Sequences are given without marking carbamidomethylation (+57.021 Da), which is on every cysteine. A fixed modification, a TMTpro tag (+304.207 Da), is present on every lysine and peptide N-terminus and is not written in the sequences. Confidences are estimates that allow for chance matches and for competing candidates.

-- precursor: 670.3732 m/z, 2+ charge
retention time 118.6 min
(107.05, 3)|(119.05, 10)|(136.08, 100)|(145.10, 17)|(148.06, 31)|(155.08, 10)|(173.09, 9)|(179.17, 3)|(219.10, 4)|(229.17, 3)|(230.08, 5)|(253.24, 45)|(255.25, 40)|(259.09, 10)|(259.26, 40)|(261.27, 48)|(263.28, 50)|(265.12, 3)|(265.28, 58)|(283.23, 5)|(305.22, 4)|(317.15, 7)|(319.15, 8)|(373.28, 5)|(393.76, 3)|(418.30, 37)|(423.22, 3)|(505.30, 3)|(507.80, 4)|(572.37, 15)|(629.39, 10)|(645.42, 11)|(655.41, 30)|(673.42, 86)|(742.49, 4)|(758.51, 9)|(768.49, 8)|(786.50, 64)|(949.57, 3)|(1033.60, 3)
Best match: LPGTIYTAAE
Posterior probability: 99%
Modified residues: only the fixed ones
Formula: C55[13C]7H99N11[15N]2O19
Calculated monoisotopic mass: 1338.7356 Da
Error: -2.8 ppm
Intensity explained: 53%
Bonds covered: 5 of 9
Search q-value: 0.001
Specificity: one end was not made by the enzyme
Residues the ladder does not order: P2-G3, Y6-A9
Peak assignments: 136.08 (immonium Y); 145.10 (int(TA-CO)); 148.06 (y1); 155.08 (int(PG)); 173.09 (int(TA)); 265.12 (int(YT)); 418.30 (b1); 572.37 (b3); 645.42 (a4); 655.41 (b4-H2O); 673.42 (b4); 758.51 (a5); 768.49 (b5-H2O); 786.50 (b5)

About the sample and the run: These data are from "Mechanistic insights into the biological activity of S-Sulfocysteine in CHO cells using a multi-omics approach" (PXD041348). The sample analysed here came from Cricetulus griseus. Experimental condition: run type: fraction series; strain: CHO-K1 GS; material: cells; extract: tryptic peptides, high pH reversed-phase fraction; fraction: fraction 2. The proteins underwent trypsin digestion. Mass spectrometer used: timsTOF Pro.